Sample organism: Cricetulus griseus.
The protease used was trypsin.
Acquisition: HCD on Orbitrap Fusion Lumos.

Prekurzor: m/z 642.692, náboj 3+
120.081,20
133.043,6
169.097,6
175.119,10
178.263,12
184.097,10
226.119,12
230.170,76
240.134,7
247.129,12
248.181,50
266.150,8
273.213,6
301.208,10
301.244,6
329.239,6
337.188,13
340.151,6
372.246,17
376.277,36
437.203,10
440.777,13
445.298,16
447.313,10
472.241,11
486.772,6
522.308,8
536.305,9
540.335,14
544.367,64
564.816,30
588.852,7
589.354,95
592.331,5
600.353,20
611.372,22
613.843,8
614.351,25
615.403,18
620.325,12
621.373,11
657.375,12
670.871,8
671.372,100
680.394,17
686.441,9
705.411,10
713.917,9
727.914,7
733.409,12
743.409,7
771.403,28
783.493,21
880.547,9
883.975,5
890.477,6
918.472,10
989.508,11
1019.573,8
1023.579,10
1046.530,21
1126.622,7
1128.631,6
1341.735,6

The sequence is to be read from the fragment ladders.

For the precursor at m/z 642.692 in charge state 3+, the neutral mass is 1925.054 Da.

The y-ion series, read from the C-terminus, with a start of 19.018 (water plus a proton):
y1 376.277: +357.259 = K(+229.16)
y2 447.313: +71.036 = A
y3 544.367: +97.054 = P
y4 615.403: +71.036 = A
y5 686.441: +71.038 = A
y6 783.493: +97.052 = P
y7 880.547: +97.054 = P
From the last y ion to the intact peptide (MH+): 1045.51 = an unresolved gap

b ladder, read from the N-terminal end, beginning with a proton (1.007):
b1 301.208: +300.201 = A with the terminal +229.16
b2 372.246: +71.038 = A
b4 540.335: +168.089 = a gap that could be A + P
b5 611.372: +71.037 = A
b6 771.403: +160.031 = C(+57.02)
b7 918.472: +147.069 = F
b8 989.508: +71.036 = A
b9 1046.530: +57.022 = G

Partial sequence: [+229.1629]-AA[168.089]AC[+57.0215]FAGPPAAPAK[+229.1629].

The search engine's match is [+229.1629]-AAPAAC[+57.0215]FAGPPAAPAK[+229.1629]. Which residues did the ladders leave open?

- PA: calculated 168.090, observed 168.089
Its calculated mass is 1925.060 Da, and the precursor gives 1925.054.

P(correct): 99%
Assigned peaks:
376.277	y1
447.313	y2
544.367	y3
615.403	y4
686.441	y5
783.493	y6
880.547	y7
440.777	y7^2
301.208	b1
372.246	b2
540.335	b4
611.372	b5
771.403	b6
918.472	b7
989.508	b8
1046.530	b9
273.213	a1
743.409	a6
890.477	a7
226.119	int AGP
240.134	int APA
266.150	int PPA
337.188	int PPAA
120.081	imm(F)
133.043	imm(C(cam))
230.170	cleaved tag